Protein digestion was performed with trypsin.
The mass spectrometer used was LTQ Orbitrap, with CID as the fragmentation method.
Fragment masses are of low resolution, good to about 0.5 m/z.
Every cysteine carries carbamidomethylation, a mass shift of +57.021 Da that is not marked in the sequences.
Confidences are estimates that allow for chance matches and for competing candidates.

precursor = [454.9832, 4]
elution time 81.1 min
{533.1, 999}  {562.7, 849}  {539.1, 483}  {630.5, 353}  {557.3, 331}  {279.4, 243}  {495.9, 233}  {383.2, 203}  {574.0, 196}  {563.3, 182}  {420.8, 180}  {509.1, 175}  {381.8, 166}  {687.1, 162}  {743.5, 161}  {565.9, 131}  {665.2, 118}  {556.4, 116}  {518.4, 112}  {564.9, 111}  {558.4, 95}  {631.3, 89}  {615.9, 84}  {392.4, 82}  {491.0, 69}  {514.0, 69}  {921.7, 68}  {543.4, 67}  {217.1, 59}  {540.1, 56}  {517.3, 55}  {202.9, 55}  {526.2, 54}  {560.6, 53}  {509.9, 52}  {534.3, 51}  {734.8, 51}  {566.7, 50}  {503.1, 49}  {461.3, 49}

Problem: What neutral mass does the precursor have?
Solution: The calculation (m/z − 1.00728) × 4 returns 1815.904 Da.

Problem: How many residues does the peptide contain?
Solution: The peptide has 17 residues.

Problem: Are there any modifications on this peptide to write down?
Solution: No reportable modification.

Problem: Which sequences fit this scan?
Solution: MAELLLEHDAHPNAAGK [high, 99%]

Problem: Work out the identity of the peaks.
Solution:
b10^2 or y16^3: 562.7
y15^3 or b15^3: 539.1
y12^2: 630.5
y6: 557.3
y6^2: 279.4
y8^2 or y11^3: 383.2
y11^2: 574.0
y12^3 or b11^3: 420.8
y10^2 or b14-H2O^3: 509.1
y13^2: 687.1
y14^2: 743.5
y11-H2O^2: 564.9

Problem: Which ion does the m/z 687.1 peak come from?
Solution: Identity of m/z 687.1: y13^2 - the last 13 residues (LLEHDAHPNAAGK), charge 2+.

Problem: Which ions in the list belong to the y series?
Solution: y6, y11, y12, y13 and y14.